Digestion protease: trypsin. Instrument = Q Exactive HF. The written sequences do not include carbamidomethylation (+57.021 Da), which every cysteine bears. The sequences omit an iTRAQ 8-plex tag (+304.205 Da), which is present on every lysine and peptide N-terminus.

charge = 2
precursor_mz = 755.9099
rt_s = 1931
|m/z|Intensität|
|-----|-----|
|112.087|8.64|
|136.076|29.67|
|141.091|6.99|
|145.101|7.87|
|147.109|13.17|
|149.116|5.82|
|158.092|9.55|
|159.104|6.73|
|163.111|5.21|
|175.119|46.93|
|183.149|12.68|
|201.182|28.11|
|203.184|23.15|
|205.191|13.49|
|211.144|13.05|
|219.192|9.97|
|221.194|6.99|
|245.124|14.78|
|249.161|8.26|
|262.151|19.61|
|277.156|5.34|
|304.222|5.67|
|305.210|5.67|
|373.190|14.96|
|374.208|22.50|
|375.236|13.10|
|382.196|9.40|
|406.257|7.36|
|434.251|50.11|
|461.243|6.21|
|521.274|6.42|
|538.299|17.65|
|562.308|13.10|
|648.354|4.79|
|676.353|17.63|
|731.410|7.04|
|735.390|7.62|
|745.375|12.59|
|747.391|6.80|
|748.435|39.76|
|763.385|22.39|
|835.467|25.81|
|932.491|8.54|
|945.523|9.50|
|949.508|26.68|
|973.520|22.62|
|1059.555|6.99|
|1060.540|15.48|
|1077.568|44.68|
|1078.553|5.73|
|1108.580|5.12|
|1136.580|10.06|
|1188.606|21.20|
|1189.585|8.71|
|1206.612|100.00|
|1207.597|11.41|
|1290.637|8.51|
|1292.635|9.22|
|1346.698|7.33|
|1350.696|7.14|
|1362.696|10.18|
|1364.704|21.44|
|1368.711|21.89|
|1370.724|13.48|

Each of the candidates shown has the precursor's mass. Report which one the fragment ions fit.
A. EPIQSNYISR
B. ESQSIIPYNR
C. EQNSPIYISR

Answer: C
Compare the matched b and y ions: 8 for A, 3 for B and 14 for C.

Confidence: 99%
Fragment matches:
175.12  y1
262.15  y2
375.24  y3
538.30  y4
748.44  y6
835.47  y7
949.51  y8
1077.57  y9
434.25  b1
562.31  b2
676.35  b3
763.39  b4
973.52  b6
1136.58  b7
158.09  y1-NH3
245.12  y2-NH3
521.27  y4-NH3
731.41  y6-NH3
932.49  y8-NH3
1059.56  y9-H2O
1060.54  y9-NH3
745.38  b4-H2O
406.26  a1
648.35  a3
735.39  a4
945.52  a6
747.39  precursor-NH3²⁺
183.15  internal PI-CO
211.14  internal PI
249.16  internal IY-CO
277.16  internal IY
374.21  internal PIY
112.09  imm(R-NH3)
136.08  imm(Y)
305.21  tag ion